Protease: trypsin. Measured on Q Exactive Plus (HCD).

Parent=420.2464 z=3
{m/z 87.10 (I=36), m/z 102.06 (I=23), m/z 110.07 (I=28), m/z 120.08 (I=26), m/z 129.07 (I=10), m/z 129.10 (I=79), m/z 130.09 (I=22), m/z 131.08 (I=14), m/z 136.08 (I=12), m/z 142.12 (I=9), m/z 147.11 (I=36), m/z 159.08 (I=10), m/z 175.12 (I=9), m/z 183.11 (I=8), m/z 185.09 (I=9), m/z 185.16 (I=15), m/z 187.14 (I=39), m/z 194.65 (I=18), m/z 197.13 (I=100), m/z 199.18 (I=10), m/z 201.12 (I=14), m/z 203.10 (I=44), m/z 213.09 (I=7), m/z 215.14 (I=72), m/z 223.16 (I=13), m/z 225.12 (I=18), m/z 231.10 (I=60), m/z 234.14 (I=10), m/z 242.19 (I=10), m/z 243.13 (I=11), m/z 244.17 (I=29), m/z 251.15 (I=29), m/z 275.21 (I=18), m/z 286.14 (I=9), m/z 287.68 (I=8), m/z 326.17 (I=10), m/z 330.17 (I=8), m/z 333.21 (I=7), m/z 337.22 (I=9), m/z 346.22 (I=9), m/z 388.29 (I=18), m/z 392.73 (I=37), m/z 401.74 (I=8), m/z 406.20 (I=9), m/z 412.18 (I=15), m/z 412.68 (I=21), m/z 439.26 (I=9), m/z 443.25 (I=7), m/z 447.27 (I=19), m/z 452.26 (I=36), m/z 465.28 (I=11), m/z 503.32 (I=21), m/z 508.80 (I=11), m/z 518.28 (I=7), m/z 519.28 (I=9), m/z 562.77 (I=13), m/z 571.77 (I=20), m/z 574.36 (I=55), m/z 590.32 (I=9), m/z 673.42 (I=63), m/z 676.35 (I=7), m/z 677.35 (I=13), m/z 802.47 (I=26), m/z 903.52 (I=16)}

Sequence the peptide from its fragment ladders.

The precursor sits at m/z 420.2464 with charge 3+, so the neutral mass is 1257.717 Da.

Series: y; read from: C-terminus; start: water plus a proton (19.018):
y1 147.11: +128.09 = K
y2 275.21: +128.10 = K
y3 388.29: +113.08 = L/I
y4 503.32: +115.03 = D
y5 574.36: +71.04 = A
y6 673.42: +99.06 = V
y7 802.47: +129.05 = E
y8 903.52: +101.05 = T
Gap from the last y ion to MH+: 355.20 = an open gap

Reading, N- to C-terminus: {355.20}TEVADLKK (unresolved stretches are given as masses). Mass does not tell L from I, so L stands for either.

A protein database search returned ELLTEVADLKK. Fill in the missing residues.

ELL weighs 355.211, for the gap of 355.20.
The peptide's calculated mass is 1257.718 Da.

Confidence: confident, 99%
Marked peaks: y1 = 147.11; y2 = 275.21; y3 = 388.29; y3(2+) = 194.65; y4 = 503.32; y5 = 574.36; y5(2+) = 287.68; y6 = 673.42; y6(2+) = 337.22; y7 = 802.47; y7(2+) = 401.74; y8 = 903.52; y8(2+) = 452.26; y9(2+) = 508.80; b2 = 243.13; y1-18 = 129.10; y1-17 = 130.09; y7-18(2+) = 392.73; y8-18(2+) = 443.25; b2-18 = 225.12; b4-18 = 439.26; a1 = 102.06; a2 = 215.14; int VAD = 286.14; int TEV = 330.17